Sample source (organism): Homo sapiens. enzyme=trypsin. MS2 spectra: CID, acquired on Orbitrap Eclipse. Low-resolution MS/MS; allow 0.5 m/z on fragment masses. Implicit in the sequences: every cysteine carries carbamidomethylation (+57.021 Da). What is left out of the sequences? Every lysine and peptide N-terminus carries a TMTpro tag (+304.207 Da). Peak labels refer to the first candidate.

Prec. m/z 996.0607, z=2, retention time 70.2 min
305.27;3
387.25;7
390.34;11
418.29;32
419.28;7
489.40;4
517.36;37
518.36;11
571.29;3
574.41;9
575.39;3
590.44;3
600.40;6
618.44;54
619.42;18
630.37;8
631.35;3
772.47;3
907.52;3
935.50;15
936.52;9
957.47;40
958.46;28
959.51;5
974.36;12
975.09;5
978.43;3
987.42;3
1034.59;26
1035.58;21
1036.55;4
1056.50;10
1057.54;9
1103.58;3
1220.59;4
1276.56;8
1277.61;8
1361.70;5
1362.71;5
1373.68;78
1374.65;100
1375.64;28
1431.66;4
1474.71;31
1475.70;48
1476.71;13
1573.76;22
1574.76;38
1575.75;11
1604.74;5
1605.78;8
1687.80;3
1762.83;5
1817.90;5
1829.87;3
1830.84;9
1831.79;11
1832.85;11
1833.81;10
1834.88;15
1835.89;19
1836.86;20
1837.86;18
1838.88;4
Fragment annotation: y3 +VLR 387.25 | y5 +QD 630.37 | y8 +PTE 957.47 | y9 +V 1056.50 | y11 +GY 1276.56 | y12 +P 1373.68 | y13 +T 1474.71 | y14 +V 1573.76 | b1 +L 418.29 | b2 +V 517.36 | b3 +T 618.44 | b5 +PG 772.47 | b6 +Y 935.50 | b7 +V 1034.59 | b10 +PTE 1361.70 | b12 +QD 1604.74 | b3-18 600.40 | a1 390.34 | a2 489.40 | a3 590.44 | a6 907.52 | a8 1103.58 | b1+i 419.28 | b2+i 518.36 | b3+i 619.42 | y5+i 631.35 | b6+i 936.52 | y8+i 958.46 | b7+i 1035.58 | b10+i 1362.71
Sequences that fit:
1. LVTPGYVPTEQDVLR: 99%
Modified residues: only the fixed ones
Chemical formula: C84[13C]7H148N20[15N]2O27
Calculated monoisotopic mass: 1990.1060 Da
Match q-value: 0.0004
Taxon: Homo sapiens
Neutral mass: 1990.107 Da
Order not fixed by the main ion series: P8-E10, Q11-D12, V13-R15